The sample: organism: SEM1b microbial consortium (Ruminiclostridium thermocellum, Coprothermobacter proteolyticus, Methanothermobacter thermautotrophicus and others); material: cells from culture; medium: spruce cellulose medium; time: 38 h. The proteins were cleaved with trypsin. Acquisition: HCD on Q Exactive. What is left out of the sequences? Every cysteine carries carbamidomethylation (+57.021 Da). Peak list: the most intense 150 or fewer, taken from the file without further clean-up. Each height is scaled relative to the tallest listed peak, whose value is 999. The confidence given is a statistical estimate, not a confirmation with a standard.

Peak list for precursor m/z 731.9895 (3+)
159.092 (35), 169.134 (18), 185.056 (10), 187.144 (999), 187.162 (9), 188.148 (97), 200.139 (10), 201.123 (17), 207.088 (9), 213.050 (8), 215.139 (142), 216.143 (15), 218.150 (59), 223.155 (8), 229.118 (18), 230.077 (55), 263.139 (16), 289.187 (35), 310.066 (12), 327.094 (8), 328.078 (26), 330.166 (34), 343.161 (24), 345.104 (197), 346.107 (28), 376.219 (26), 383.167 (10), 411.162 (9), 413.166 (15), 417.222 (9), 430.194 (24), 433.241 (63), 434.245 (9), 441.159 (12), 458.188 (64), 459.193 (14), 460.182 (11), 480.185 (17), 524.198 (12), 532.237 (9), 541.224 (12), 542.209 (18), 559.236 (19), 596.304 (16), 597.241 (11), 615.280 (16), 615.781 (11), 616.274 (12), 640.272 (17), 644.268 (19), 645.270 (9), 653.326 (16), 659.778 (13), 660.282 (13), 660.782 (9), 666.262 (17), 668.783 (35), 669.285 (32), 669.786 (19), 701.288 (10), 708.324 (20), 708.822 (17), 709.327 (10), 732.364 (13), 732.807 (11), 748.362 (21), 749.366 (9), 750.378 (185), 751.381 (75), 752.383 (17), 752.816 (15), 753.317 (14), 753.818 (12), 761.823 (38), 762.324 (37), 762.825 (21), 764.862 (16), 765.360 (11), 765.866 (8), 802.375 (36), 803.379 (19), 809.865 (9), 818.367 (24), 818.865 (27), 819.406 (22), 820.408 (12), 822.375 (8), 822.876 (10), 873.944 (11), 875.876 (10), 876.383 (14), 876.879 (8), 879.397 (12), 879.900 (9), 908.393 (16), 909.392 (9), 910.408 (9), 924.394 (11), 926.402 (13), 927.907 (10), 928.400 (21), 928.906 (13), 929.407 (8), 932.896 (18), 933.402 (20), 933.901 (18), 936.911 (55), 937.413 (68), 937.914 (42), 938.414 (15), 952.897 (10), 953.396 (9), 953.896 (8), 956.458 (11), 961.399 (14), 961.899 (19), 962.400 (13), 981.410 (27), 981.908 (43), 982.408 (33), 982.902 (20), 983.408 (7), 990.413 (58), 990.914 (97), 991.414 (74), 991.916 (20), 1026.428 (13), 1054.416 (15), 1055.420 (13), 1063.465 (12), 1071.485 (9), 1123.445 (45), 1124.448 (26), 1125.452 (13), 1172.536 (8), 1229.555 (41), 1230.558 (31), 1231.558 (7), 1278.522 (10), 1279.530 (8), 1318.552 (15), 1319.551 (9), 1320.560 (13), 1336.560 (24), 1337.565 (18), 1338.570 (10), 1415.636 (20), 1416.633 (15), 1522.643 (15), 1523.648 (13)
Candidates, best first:
* TIDNDLWGTDHCP[+15.9949]GYGSAAK: favoured
Peak identities: 159.092 is imm(W), 187.144 is a2, 188.148 is a2+i, 200.139 is y2-H2O, 201.123 is y2-NH3, 215.139 is b2, 216.143 is b2+i, 218.150 is y2, 229.118 is internal ID, 230.077 is internal DN, 289.187 is y3, 330.166 is b3, 343.161 is internal IDN, 345.104 is internal DND, 346.107 is internal DND+i, 376.219 is y4, 411.162 is internal GTDH, 433.241 is y5, 434.245 is y5+i, 458.188 is internal IDND, 459.193 is internal IDND+i, 460.182 is internal WGTD, 532.237 is y10^2, 541.224 is b5-H2O, 542.209 is b5-NH3, 559.236 is b5, 596.304 is y6, 640.272 is y12^2, 653.326 is y7, 659.778 is y13-H2O^2, 660.282 is y13-H2O^2+i, 660.782 is y13-H2O^2+2i, 668.783 is y13^2, 669.285 is y13^2+i, 669.786 is y13^2+2i, 748.362 is y8-H2O, 749.366 is y8-H2O+i, 752.816 is y14-H2O^2, 753.317 is y14-H2O^2+i, 753.818 is y14-H2O^2+2i, 761.823 is y14^2, 762.324 is y14^2+i, 762.825 is y14^2+2i, 818.367 is y15^2, 818.865 is y15^2+i, 875.876 is y16^2, 876.383 is y16^2+i, 876.879 is y16^2+2i, 908.393 is y9-H2O, 909.392 is y9-H2O+i, 924.394 is y17-NH3^2, 926.402 is y9, 932.896 is y17^2, 933.402 is y17^2+i, 933.901 is y17^2+2i, 981.410 is y18-H2O^2, 981.908 is y18-NH3^2, 982.408 is y18-NH3^2+i, 982.902 is y18-NH3^2+2i, 983.408 is y18-NH3^2+3i, 990.413 is y18^2, 990.914 is y18^2+i, 991.414 is y18^2+2i, 991.916 is y18^2+3i, 1063.465 is y10, 1318.552 is y13-H2O, 1319.551 is y13-H2O+i, 1320.560 is y13-H2O+2i, 1336.560 is y13, 1337.565 is y13+i, 1338.570 is y13+2i, 1522.643 is y14, 1523.648 is y14+i